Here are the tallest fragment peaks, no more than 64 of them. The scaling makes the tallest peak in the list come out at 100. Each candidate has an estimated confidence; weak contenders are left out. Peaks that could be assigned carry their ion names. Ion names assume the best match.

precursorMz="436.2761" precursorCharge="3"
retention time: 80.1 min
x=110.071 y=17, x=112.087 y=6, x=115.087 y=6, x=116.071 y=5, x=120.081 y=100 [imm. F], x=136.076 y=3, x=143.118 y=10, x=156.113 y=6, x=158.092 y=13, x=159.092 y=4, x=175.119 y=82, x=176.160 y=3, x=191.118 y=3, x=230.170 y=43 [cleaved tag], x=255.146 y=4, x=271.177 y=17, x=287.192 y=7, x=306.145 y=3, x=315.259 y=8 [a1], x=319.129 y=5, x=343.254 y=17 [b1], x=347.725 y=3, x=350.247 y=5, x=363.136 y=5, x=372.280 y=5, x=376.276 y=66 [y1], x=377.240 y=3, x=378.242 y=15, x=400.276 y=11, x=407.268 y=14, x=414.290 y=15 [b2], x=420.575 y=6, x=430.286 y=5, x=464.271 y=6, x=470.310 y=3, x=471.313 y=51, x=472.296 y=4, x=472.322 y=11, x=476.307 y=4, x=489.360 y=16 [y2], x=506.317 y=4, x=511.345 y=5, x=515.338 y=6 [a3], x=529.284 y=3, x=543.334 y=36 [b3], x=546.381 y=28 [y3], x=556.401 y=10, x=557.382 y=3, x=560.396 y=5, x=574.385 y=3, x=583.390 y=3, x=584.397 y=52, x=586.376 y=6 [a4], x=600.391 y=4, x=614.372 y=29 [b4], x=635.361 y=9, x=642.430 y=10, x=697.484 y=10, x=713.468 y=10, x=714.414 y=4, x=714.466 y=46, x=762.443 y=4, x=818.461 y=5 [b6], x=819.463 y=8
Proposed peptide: (+229.16)-LAEAFGIK(+229.16) (99%)
Modified residues: a TMT 6/10/11-plex tag on the N-terminus and a TMT 6/10/11-plex tag on K8
Chemical formula: C56[13C]8H105N11[15N]2O15
Share of listed intensity explained: 41%
Backbone bonds with an ion: 7 of 7
Neutral mass: 1305.806 Da
Order taken from the database: none

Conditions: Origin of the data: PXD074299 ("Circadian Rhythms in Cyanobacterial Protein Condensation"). Species sampled: Synechococcus elongatus PCC 7942 = FACHB-805. Recorded for this sample: strain: PCC 7942; time: dusk; extract: soluble supernatant fraction. Proteolysis: trypsin. Peptides were fragmented with HCD and the spectra were recorded on Orbitrap Fusion Lumos.